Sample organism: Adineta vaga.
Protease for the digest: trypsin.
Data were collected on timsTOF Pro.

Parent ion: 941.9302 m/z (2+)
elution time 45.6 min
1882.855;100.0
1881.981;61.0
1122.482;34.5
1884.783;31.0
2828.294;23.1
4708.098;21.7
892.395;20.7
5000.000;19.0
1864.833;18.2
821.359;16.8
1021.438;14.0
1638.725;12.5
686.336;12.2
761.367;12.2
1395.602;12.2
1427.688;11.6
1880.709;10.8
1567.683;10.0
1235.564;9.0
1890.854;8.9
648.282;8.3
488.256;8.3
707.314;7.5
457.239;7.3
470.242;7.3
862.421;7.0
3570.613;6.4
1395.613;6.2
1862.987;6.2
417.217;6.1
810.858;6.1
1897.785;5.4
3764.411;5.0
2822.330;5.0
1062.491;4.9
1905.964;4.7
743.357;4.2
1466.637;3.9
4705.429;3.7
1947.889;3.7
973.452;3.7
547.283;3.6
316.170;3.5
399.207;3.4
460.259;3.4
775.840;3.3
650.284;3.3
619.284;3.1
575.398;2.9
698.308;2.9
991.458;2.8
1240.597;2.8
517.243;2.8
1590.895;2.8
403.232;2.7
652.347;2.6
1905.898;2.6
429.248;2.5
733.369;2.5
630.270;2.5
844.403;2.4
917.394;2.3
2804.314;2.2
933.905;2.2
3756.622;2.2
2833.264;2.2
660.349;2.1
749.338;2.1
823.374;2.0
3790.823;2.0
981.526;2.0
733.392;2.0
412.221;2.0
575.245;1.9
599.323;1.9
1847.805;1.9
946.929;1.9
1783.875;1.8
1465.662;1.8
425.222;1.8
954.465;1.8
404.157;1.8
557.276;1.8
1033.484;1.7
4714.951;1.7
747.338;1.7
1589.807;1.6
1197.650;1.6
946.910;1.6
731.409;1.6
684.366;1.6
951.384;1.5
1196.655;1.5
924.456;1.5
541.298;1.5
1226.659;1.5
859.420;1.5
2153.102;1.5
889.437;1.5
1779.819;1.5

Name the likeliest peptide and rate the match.
1. MIATAC[Carbamidomethyl]ITEANC[Carbamidomethyl]GSDIR (0.99)

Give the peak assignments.
precursor = 1882.855 | y10 = 1122.482 | y8 = 892.395 | y7 = 821.359 | y9 = 1021.438 | y15 = 1638.725 | b7 = 761.367 | y12 = 1395.602 | y14 = 1567.683 | y11 = 1235.564 | b6 = 648.282 | b5 = 488.256 | y6 = 707.314 | b5-H2O = 470.242 | b8 = 862.421 | b4 = 417.217 | y15-H2O^2 = 810.858 | b10 = 1062.491 | b7-H2O = 743.357 | y13 = 1466.637 | b9-H2O = 973.452 | y5 = 547.283 | b3 = 316.170 | b4-H2O = 399.207 | a5 = 460.259 | y14-NH3^2 = 775.840 | y12^2 = 698.308 | b9 = 991.458 | y3 = 403.232 | a7 = 733.369 | b6-H2O = 630.270 | b8-H2O = 844.403 | ATAC[Carbamidomethyl] internal = 404.157

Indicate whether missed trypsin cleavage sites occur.
No missed cleavages.

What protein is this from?
Uncharacterized protein (EDS130_LOCUS25639, A0A814WJ86, Adineta ricciae), residues 219 to 235; number of other genes with the same peptide: 1.